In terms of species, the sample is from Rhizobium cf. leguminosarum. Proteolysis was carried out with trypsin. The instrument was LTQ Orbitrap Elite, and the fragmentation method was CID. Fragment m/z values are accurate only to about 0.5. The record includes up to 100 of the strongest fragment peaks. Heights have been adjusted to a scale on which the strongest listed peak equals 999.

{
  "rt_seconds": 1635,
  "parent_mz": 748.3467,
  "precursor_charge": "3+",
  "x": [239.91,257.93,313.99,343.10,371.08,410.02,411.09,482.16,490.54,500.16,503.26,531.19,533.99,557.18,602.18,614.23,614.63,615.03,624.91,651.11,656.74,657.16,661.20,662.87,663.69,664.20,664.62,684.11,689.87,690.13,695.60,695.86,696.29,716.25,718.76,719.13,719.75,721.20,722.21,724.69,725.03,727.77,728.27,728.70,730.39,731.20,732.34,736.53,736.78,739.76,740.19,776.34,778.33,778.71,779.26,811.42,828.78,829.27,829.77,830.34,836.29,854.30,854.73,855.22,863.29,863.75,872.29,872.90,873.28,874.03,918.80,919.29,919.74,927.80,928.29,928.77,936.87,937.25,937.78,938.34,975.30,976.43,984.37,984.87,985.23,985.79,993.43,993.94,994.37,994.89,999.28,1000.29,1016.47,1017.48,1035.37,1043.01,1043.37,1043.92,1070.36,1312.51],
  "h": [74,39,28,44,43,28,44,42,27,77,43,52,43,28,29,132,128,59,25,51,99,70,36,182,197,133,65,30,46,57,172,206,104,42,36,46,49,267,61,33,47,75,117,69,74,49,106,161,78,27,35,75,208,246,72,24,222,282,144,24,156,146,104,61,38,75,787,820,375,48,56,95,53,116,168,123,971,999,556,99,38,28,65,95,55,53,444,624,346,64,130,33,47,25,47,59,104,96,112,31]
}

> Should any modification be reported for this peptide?
Yes - carbamidomethylation on C11 and carbamidomethylation on C14.

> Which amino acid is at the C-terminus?
That is arginine (R).

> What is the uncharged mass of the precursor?
2242.018 Da, which is the difference m/z − 1.00728 multiplied by 3.

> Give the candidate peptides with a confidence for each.
ASVLESTTQVC[Carbamidomethyl]SHC[Carbamidomethyl]GGTGHVR
ID confidence: 0.99

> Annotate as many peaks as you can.
b4 (371.08), y11(2+) (614.23), y18(3+) (662.87), y12(2+) (663.69), y19(3+) (695.86), y13(2+) (728.27), y14(2+) (778.71), y15(2+) or b16-H2O(2+) (828.78), y16(2+) (872.29), y17(2+) (937.25), y18(2+) (993.94), b10 (1016.47), b10 13C (1017.48), y19(2+) (1043.37)

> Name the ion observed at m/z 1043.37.
m/z: 1043.37 | Ion: y19(2+) | Description: the last 19 residues (VLESTTQVCSHCGGTGHVR), charge 2+

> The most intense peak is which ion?
m/z: 937.25 | Ion: y17(2+) | Description: the last 17 residues (ESTTQVCSHCGGTGHVR), charge 2+

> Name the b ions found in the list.
b4 and b10.